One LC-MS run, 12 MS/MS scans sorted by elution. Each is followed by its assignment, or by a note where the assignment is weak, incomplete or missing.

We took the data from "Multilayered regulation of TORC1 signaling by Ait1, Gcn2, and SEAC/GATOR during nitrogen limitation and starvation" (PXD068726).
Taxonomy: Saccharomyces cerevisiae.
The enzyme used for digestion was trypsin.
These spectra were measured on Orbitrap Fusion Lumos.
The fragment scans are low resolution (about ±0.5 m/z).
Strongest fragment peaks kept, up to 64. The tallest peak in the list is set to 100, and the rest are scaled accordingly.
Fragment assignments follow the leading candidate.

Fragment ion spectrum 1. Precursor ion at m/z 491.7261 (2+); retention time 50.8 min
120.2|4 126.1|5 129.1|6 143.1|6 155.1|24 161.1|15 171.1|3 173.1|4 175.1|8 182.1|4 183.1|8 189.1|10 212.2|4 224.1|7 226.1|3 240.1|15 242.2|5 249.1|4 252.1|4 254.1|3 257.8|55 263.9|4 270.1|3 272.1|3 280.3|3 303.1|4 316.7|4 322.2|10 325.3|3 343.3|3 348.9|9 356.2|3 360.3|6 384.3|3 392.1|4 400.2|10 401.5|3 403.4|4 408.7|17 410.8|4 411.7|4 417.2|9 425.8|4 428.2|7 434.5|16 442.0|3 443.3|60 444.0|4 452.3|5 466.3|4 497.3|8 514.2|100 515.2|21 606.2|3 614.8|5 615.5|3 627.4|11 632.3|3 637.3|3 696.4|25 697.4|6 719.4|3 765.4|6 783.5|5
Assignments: 175.1: y1 +R, 417.2: y3 +NQ, 514.2: y4 +P, 257.8: y4^2, 627.4: y5 +L, 189.1: b2 +TS, 356.2: b3 +S(ph), 400.2: y3-17, 497.3: y4-17, 696.4: y6-98, 348.9: y6-98^2, 783.5: y7-98, 171.1: b2-18, 161.1: a2, 515.2: y4+i, 697.4: y6-98+i
Shortlist:
1) TSS(ph)LPNQR 0.95

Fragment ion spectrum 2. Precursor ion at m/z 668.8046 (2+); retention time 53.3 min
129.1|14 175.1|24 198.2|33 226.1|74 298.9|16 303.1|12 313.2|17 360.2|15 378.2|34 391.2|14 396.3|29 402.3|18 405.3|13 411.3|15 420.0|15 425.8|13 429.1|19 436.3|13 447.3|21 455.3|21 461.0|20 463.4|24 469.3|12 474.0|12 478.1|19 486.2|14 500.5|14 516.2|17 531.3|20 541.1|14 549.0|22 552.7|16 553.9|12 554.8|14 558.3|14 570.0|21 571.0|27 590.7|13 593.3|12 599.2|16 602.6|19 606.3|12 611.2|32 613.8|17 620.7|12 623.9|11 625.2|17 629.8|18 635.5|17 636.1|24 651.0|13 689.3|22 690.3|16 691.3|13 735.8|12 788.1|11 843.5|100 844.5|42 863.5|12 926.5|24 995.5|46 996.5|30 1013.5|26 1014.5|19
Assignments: 175.1: y1 +R, 303.1: y2 +Q, 402.3: y3 +V, 531.3: y4 +E, 843.5: y7 +PSQ, 226.1: b2 +PQ, 313.2: b3 +S, 926.5: y8-98, 1013.5: y9-98, 396.3: b4-98, 198.2: a2, 844.5: y7+i, 1014.5: y9-98+i
Shortlist:
1) PQST(ph)PSQEVQR 0.95

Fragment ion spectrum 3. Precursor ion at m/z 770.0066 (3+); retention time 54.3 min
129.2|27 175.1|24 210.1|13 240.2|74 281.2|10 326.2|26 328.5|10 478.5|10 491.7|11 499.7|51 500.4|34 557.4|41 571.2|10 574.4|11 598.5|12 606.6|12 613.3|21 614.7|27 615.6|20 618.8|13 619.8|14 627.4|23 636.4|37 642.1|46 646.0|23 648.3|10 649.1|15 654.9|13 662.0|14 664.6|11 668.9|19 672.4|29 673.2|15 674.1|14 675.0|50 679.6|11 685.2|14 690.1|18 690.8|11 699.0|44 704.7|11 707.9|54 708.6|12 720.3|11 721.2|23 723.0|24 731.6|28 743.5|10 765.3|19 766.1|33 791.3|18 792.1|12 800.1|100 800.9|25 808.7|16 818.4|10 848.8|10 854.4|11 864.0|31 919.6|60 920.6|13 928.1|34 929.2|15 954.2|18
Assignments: 175.1: y1 +R, 557.4: y9^2, 672.4: y11^2 +DD, 707.9: y12^2 +A, 765.3: y13^2 +D, 848.8: y14^2 +S(ph), 598.5: b10^2, 800.1: y14-98^2, 864.0: y15-98^2, 928.1: y16-98^2, 491.7: b9-98^2, 818.4: b14-18^2
Shortlist:
1) S(ph)TSQKS(ph)DADDDTLERKPVR 0.50
2) ST(ph)SQKS(ph)DADDDTLERKPVR 0.25
3) STS(ph)QKS(ph)DADDDTLERKPVR 0.20

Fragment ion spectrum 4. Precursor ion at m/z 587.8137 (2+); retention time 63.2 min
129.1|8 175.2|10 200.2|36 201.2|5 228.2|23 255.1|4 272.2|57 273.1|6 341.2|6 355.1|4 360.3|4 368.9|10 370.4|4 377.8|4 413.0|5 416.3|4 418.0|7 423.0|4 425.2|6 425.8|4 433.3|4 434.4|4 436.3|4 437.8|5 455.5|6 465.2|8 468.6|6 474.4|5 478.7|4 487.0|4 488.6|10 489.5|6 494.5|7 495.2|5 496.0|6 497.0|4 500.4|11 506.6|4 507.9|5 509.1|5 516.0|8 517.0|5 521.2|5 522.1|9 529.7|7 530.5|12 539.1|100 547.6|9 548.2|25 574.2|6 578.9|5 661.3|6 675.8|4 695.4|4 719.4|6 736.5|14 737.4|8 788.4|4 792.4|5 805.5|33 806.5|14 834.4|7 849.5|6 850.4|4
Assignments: 175.2: y1 +R, 272.2: y2 +P, 834.4: y6, 228.2: b2 +NI, 341.2: b3 +L, 719.4: y5-18, 736.5: y6-98, 368.9: y6-98^2, 849.5: y7-98, 522.1: y8-18^2, 548.2: b5-18, 805.5: b7-98, 200.2: a2, 539.1: precursor-98^2, 806.5: b7-98+i, 850.4: y7-98+i
Shortlist:
1) NILPQRT(ph)PR 0.99

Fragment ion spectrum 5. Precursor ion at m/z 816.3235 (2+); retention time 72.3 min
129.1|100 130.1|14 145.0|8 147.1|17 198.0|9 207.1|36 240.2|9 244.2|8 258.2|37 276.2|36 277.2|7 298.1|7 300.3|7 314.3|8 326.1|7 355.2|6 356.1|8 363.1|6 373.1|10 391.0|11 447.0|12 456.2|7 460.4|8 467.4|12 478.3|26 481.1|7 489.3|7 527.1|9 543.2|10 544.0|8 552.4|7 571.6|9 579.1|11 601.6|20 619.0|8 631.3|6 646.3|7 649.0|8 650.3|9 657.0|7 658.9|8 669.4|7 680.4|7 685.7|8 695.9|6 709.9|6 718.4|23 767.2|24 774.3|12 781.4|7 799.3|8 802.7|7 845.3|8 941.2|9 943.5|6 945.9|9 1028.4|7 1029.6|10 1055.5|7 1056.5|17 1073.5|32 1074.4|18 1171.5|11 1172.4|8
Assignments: 147.1: y1 +K, 276.2: y2 +E, 391.0: y3 +D, 478.3: y4 +S, 363.1: b3 +SFK, 631.3: b5 +S(ph)T, 129.1: y1-18, 258.2: y2-18, 460.4: y4-18, 774.3: y7-98, 1171.5: y10-98, 650.3: y11-98^2, 943.5: b8-98, 1056.5: b9-98, 207.1: a2, 767.2: precursor-98^2, 1172.4: y10-98+i
Shortlist:
1) SFKS(ph)TES(ph)NISDEK 0.65
2) SFKST(ph)ES(ph)NISDEK 0.10
3) SFKS(ph)T(ph)ESNISDEK 0.10
4) SFKS(ph)TESNIS(ph)DEK 0.05

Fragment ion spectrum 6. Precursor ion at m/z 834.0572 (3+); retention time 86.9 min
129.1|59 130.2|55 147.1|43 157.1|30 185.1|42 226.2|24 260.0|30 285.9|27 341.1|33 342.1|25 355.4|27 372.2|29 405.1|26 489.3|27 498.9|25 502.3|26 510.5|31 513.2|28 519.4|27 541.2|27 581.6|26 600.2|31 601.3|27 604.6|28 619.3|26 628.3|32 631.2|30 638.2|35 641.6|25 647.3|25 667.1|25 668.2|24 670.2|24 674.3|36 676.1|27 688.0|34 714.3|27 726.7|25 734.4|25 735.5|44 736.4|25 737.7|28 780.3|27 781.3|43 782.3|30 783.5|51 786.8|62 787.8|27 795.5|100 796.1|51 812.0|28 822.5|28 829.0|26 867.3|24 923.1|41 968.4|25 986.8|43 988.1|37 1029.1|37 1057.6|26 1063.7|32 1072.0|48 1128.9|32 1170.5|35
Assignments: 147.1: y1 +K, 372.2: b3 +RQS, 519.4: b4 +F, 780.3: b6 +FN, 867.3: b7 +S, 968.4: b8 +T, 1170.5: b10 +SD, 786.8: b14^2, 986.8: b17^2 +RDE, 812.0: y15-98^2, 502.3: b4-17, 734.4: b13-18^2, 1072.0: b19-98^2, 129.1: a1 or y1-18, 260.0: y2 or b4^2, 674.3: y6-98 or y12-98^2, 1128.9: b20-98^2 or y9
Shortlist:
1) RQSFFNSTSDTTLSRDETS(ph)LK 0.65
2) RQSFFNSTSDTTLSRDET(ph)SLK 0.20
3) RQSFFNSTSDT(ph)TLSRDETSLK 0.05
4) RQSFFNSTSDTT(ph)LSRDETSLK 0.05

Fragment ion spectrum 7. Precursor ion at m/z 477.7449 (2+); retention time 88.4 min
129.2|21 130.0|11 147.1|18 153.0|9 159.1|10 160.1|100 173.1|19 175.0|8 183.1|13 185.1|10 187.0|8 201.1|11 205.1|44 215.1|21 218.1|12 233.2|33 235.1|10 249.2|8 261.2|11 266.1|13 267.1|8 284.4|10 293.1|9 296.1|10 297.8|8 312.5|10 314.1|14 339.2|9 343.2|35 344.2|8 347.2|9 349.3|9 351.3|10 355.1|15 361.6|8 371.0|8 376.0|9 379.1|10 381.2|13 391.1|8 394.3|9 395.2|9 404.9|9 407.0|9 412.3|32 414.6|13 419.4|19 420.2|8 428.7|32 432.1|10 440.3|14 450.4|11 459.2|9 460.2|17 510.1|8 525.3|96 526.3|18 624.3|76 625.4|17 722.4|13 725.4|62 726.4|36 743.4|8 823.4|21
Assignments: 147.1: y1 +K, 343.2: y3 +PV, 510.1: y4 +S(ph), 722.4: y6 +VI, 823.4: y7 +T, 233.2: b2 +MT, 525.3: y5-98, 624.3: y6-98, 725.4: y7-98, 215.1: b2-18, 314.1: b3-18, 205.1: a2, 412.3: y4-98 or y7^2, 428.7: precursor-98^2, 526.3: y5-98+i, 625.4: y6-98+i, 726.4: y7-98+i
Shortlist:
1) MTVIS(ph)PVK 0.98

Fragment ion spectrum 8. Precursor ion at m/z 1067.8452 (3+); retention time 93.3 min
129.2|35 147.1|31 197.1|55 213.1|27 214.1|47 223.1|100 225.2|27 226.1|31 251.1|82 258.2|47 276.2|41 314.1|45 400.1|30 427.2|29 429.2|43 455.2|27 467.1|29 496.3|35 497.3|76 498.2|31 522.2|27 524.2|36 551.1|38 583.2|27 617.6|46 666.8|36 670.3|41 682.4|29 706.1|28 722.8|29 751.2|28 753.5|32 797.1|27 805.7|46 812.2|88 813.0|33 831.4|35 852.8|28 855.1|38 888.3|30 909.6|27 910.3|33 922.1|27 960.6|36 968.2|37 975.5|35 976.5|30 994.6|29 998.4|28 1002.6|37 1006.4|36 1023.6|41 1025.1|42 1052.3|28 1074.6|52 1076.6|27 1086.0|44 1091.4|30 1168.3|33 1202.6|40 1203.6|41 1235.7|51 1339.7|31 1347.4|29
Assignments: 147.1: y1 +K, 276.2: y2 +E, 617.6: y5 +DII, 1074.6: y9, 1202.6: y10 +K, 1339.7: y11 +H, 706.1: y12^2 +A, 1025.1: y18^2, 1168.3: y21^2 +ANT, 1052.3: b10, 129.2: y1-18, 225.2: b2-17, 583.2: b6-98, 751.2: b7-17, 214.1: a2, 670.3: b7-98 or y11^2, 812.2: y14^2 or y22^3
Shortlist:
1) QLGNTS(ph)SVANTPSEIPDAHKAEQEDIIEK 0.45
2) QLGNTSS(ph)VANTPSEIPDAHKAEQEDIIEK 0.40

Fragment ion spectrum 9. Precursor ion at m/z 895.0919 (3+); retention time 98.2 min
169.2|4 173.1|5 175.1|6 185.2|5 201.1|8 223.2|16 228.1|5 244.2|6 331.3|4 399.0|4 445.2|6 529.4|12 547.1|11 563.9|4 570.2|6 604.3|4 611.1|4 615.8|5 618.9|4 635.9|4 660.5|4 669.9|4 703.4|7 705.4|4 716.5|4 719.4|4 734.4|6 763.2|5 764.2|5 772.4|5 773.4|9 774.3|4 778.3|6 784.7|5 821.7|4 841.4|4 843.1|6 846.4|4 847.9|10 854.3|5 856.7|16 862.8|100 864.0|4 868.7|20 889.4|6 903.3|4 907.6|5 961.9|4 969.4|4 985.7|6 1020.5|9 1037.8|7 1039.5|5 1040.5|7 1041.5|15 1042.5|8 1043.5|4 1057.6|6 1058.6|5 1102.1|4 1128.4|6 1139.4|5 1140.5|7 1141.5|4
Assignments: 445.2: y3 +NRR, 223.2: y3^2, 1057.6: y9, 529.4: y9^2, 716.5: y13^2, 773.4: y14^2 +I, 985.7: y17^2 +FYD, 547.1: b5, 1139.4: b9, 570.2: b9^2, 1039.5: y9-18, 1040.5: y9-17, 1020.5: y18-98^2, 1041.5: b9-98, 1042.5: b9-98+i
Shortlist:
1) SSRTDS(ph)FYDITTATPVVTTDNRR 0.75
2) S(ph)SRTDSFYDITTATPVVTTDNRR 0.10
3) SSRT(ph)DSFYDITTATPVVTTDNRR 0.05
4) SS(ph)RTDSFYDITTATPVVTTDNRR 0.05

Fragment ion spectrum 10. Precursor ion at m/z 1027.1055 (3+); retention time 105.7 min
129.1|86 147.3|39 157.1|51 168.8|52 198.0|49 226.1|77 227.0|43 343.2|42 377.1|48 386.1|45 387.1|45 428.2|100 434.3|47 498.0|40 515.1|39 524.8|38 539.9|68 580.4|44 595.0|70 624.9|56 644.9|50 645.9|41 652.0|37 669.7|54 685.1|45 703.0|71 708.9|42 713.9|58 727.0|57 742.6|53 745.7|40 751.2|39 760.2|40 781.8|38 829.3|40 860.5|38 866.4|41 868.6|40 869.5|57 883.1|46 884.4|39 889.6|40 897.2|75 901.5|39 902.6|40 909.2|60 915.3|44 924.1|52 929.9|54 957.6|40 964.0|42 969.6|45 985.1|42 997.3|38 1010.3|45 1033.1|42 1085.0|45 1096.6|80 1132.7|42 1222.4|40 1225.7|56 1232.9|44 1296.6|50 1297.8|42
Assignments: 343.2: b3 +RAD, 1096.6: b10, 1225.7: b11 +E, 1296.6: b12 +A, 428.2: y4-98, 866.4: y8-98, 129.1: a1, 1297.8: b12+i
Shortlist:
1) RADQGPQDEVEATQM(ox)NDLTSAIS(ph)PS(ph)SR 0.35
2) RADQGPQDEVEATQM(ox)NDLTSAIS(ph)PSS(ph)R 0.25
3) RADQGPQDEVEATQM(ox)NDLTS(ph)AISPS(ph)SR 0.05
4) RADQGPQDEVEATQM(ox)NDLTS(ph)AISPSS(ph)R 0.05

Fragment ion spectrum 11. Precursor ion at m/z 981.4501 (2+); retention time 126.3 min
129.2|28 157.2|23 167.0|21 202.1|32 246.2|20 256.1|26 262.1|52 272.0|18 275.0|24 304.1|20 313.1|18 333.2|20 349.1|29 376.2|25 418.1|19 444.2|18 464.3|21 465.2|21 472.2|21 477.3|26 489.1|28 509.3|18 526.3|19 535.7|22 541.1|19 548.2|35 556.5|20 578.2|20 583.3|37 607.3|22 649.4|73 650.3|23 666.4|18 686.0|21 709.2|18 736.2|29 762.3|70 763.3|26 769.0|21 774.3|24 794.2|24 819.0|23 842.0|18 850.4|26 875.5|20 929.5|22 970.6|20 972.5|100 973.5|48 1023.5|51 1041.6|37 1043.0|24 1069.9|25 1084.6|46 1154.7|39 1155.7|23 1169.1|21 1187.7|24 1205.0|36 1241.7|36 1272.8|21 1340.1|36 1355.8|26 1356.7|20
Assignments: 262.1: y2 +SR, 376.2: y3 +N, 477.3: y4 +T, 548.2: y5 +A, 649.4: y6 +T, 762.3: y7 +L, 875.5: y8 +I, 202.1: b2 +NS, 349.1: b3 +F, 509.3: b4 +C(cam), 157.2: y1-18, 1041.6: y10-98, 1154.7: y11-98, 1241.7: y12-98, 1355.8: y13-98, 650.3: y6+i, 763.3: y7+i, 1155.7: y11-98+i, 1356.7: y13-98+i
Shortlist:
1) NSFC(cam)NSLS(ph)PILTATNSR 0.95

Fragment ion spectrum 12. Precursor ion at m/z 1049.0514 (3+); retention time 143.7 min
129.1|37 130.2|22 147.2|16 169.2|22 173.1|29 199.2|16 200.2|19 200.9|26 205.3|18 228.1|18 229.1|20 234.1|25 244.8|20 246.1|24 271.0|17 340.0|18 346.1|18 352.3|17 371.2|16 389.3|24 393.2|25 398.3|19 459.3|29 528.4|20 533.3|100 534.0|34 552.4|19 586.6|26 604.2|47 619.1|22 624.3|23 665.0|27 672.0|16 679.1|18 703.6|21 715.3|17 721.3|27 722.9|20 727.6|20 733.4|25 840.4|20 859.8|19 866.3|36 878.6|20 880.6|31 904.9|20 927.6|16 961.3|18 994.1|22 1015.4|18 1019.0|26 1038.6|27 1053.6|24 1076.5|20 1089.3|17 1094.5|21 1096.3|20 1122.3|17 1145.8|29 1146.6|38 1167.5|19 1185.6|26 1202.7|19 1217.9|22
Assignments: 147.2: y1 +K, 234.1: y2 +S, 533.3: y5 +PSD, 604.2: y6 +A, 733.4: y7 +E, 880.6: y8 +F, 1094.5: y10 +TL, 1145.8: y19^2, 200.9: b2 +SL, 129.1: y1-18, 715.3: y7-18, 528.4: b5-98, 173.1: a2
Shortlist:
1) SLDT(ph)EDDFDDC(cam)NS(ph)M(ox)TETLFEAPSDSK 0.20
2) SLDT(ph)EDDFDDC(cam)NSM(ox)T(ph)ETLFEAPSDSK 0.20
3) SLDTEDDFDDC(cam)NS(ph)M(ox)T(ph)ETLFEAPSDSK 0.15
4) S(ph)LDTEDDFDDC(cam)NS(ph)M(ox)TETLFEAPSDSK 0.10